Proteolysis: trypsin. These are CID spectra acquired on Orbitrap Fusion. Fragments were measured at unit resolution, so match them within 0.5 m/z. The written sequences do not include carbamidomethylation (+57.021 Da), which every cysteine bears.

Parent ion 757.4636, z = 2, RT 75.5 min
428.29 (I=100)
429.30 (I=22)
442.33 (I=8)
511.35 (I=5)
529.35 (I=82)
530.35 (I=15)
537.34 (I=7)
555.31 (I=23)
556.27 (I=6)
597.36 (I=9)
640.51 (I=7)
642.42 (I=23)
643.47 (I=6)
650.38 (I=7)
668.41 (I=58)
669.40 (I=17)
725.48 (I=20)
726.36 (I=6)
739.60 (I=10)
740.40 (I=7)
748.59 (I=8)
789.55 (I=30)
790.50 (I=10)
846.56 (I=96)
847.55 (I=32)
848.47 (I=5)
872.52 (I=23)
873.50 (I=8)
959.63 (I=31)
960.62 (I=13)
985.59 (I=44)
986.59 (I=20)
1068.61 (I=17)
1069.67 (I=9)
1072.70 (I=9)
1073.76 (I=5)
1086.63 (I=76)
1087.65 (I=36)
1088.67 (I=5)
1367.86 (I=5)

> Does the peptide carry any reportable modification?
No, there is none to report.

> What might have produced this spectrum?
AAADLLLGFLTPIAK (near certain)

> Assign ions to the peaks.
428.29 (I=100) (y(4))
429.30 (I=22) (y(4) 13C)
442.33 (I=8) (b(5))
511.35 (I=5) (y(5)-H2O)
529.35 (I=82) (y(5))
530.35 (I=15) (y(5) 13C)
537.34 (I=7) (b(6)-H2O)
555.31 (I=23) (b(6))
556.27 (I=6) (b(6) 13C)
597.36 (I=9) (?)
640.51 (I=7) (a(7))
642.42 (I=23) (y(6))
643.47 (I=6) (y(6) 13C)
650.38 (I=7) (b(7)-H2O)
668.41 (I=58) (b(7))
669.40 (I=17) (b(7) 13C)
725.48 (I=20) (b(8))
726.36 (I=6) (b(8) 13C)
739.60 (I=10) (?)
740.40 (I=7) (?)
748.59 (I=8) (precursor-H2O(2+))
789.55 (I=30) (y(7))
790.50 (I=10) (y(7) 13C)
846.56 (I=96) (y(8))
847.55 (I=32) (y(8) 13C)
848.47 (I=5) (?)
872.52 (I=23) (b(9))
873.50 (I=8) (b(9) 13C)
959.63 (I=31) (y(9))
960.62 (I=13) (y(9) 13C)
985.59 (I=44) (b(10))
986.59 (I=20) (b(10) 13C)
1068.61 (I=17) (b(11)-H2O)
1069.67 (I=9) (b(11)-H2O 13C)
1072.70 (I=9) (y(10))
1073.76 (I=5) (y(10) 13C)
1086.63 (I=76) (b(11))
1087.65 (I=36) (b(11) 13C)
1088.67 (I=5) (?)
1367.86 (I=5) (b(14))

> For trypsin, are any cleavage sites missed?
None.

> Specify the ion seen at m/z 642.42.
m/z 642.42, ion y(6), the last 6 residues (LTPIAK), charge 1+.